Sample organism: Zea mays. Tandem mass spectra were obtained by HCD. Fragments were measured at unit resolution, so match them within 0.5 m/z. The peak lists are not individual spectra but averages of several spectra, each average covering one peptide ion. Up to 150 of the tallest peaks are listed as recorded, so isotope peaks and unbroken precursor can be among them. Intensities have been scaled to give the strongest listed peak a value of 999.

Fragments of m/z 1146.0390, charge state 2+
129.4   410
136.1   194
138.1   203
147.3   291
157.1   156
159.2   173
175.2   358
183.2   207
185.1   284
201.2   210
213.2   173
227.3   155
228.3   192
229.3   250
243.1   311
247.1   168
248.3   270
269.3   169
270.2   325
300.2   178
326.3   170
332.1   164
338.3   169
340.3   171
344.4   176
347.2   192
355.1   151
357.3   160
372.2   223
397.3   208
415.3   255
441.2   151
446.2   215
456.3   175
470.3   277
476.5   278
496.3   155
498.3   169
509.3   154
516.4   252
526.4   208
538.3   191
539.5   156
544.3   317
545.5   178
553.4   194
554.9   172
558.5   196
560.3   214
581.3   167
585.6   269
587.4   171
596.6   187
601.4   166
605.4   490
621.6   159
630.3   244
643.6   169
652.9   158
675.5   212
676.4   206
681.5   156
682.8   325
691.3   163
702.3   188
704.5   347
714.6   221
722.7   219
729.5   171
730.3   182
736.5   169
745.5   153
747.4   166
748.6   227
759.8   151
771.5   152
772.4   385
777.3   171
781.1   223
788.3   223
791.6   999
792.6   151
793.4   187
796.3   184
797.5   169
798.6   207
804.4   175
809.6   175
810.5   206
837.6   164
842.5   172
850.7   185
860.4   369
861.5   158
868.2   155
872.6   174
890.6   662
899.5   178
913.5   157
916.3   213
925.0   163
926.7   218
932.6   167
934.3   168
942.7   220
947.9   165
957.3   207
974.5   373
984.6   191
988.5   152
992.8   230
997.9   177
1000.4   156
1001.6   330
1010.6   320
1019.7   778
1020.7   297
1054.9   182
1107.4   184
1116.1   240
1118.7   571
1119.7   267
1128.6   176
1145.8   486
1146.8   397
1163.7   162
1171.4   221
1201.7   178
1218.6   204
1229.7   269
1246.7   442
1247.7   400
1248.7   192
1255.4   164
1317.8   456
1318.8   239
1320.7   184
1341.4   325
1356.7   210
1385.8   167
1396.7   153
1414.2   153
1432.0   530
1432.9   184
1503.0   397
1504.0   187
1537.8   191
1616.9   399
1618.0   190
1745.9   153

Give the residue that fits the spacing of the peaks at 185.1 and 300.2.
It works out to 115.1, which fits aspartate (D) (residue mass 115.0).

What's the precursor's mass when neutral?
2290.063 Da = 2 × (m/z − 1.00728).

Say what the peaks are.
147.3: y(1) | 157.1: a(2) | 185.1: b(2) | 248.3: y(2) | 300.2: b(3) | 347.2: y(3) | 397.3: b(4)-H2O | 415.3: b(4) | 476.5: y(4) | 587.4: y(5)-H2O | 605.4: y(5) | 675.5: b(6) | 704.5: y(6) | 772.4: b(7)-NH3 | 791.6: y(7) | 792.6: y(7) M+1 | 842.5: b(8)-H2O | 860.4: b(8) | 861.5: b(8) M+1 | 890.6: y(8) | 974.5: b(9) | 1001.6: y(9)-H2O | 1019.7: y(9) | 1020.7: y(9) M+1 | 1118.7: y(10) | 1119.7: y(10) M+1 | 1246.7: y(11) | 1247.7: y(11) M+1 | 1317.8: y(12) | 1318.8: y(12) M+1 | 1432.0: y(13) | 1432.9: y(13) M+1 | 1503.0: y(14) | 1504.0: y(14) M+1 | 1616.9: y(15) | 1618.0: y(15) M+1 | 1745.9: y(16)

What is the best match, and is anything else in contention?
ALDDMENANAQVEVSVEEVTK, very high, 98%

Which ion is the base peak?
m/z 791.6 is assigned as y(7), that is, the last 7 residues (SVEEVTK), charge 1+.

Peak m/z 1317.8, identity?
The ion y(12) gives the peak at m/z 1317.8; it corresponds to the last 12 residues (AQVEVSVEEVTK), charge 1+.

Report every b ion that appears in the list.
b2, b3, b4, b6, b8 and b9.

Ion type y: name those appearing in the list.
y1, y2, y3, y4, y5, y6, y7, y8, y9, y10, y11, y12, y13, y14, y15 and y16.